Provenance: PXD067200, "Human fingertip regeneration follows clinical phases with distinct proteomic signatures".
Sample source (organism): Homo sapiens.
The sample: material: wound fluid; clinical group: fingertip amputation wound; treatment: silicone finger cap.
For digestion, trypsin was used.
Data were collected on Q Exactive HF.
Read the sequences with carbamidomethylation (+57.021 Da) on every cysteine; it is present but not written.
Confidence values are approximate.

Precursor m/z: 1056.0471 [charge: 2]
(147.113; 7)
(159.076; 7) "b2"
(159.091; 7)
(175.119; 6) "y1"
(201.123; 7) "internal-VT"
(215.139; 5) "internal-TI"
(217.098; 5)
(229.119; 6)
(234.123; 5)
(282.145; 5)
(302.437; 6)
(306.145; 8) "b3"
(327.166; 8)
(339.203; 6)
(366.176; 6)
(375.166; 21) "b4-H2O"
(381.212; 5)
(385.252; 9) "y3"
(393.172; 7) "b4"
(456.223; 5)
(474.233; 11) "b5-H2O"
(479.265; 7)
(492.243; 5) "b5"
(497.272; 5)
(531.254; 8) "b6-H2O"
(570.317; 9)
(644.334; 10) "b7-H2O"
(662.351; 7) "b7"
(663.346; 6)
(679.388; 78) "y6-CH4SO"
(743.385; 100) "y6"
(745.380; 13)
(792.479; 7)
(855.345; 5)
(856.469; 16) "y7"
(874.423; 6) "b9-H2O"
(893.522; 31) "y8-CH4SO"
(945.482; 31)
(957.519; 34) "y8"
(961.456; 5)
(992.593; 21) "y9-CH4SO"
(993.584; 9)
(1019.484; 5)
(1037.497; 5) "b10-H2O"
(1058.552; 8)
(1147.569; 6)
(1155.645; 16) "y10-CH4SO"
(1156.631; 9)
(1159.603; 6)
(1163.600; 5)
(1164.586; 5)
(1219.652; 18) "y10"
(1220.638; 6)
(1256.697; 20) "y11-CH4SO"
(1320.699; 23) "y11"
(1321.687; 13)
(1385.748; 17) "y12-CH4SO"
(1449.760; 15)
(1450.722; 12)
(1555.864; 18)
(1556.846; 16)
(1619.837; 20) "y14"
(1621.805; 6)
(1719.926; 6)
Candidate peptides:
1. SAFSVGLETYVTIPNM[Oxidation]PIR 0.99
PTMs: oxidation on M16; Error: +1.3 ppm; Matched intensity: 63%; Backbone bonds with an ion: 12 of 18; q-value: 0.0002; From protein: Adiponectin (ADIPOQ, Q15848); Location: 113-131; Species: Homo sapiens; Residues the ladder does not order: S1-A2, G6-L7, Y10-V11, P14-M16, P17-I18